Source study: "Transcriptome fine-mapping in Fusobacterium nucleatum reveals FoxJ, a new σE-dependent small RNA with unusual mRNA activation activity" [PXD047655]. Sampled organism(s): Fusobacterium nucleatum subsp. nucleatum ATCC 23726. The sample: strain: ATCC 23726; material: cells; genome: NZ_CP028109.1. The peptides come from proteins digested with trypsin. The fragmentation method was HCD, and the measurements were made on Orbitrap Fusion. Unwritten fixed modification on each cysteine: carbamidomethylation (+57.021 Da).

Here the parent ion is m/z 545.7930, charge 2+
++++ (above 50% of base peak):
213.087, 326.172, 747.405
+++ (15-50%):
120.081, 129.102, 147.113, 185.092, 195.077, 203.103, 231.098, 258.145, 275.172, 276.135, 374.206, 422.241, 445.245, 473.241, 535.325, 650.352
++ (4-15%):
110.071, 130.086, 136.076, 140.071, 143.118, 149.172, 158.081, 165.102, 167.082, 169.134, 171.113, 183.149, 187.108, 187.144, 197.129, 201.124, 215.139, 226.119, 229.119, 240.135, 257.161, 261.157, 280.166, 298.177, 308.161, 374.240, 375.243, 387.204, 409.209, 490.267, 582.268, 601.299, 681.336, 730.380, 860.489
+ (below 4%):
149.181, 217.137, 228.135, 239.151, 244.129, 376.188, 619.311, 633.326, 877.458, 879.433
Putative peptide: ETLPDIFQK [0.99]
Modified residues: none
Elemental formula: C50H79N11O16
Explained intensity: 70%
Backbone bonds with an ion: 7 of 8
From protein: Peptidase S24-like protein (HMPREF0397_0467, D5RB82)
Protein positions: 68-76
Species: Fusobacterium nucleatum
Residues whose order the peaks leave open: E1-T2
Fragment matches: 147.113 (y1) | 275.172 (y2) | 422.241 (y3) | 535.325 (y4) | 650.352 (y5) | 747.405 (y6) | 374.206 (y6++) | 860.489 (y7) | 231.098 (b2) | 129.102 (y1-H2O) | 130.086 (y1-NH3) | 257.161 (y2-H2O) | 258.145 (y2-NH3) | 633.326 (y5-NH3) | 730.380 (y6-NH3) | 213.087 (b2-H2O) | 326.172 (b3-H2O) | 203.103 (a2) | 187.144 (internal TL-CO) | 197.129 (internal TL-H2O) | 201.124 (internal DI-CO) | 215.139 (internal TL) | 229.119 (internal DI) | 276.135 (internal FQ) | 376.188 (internal DIF) | 473.241 (internal PDIF) | 601.299 (internal PDIFQ) | 120.081 (imm. F)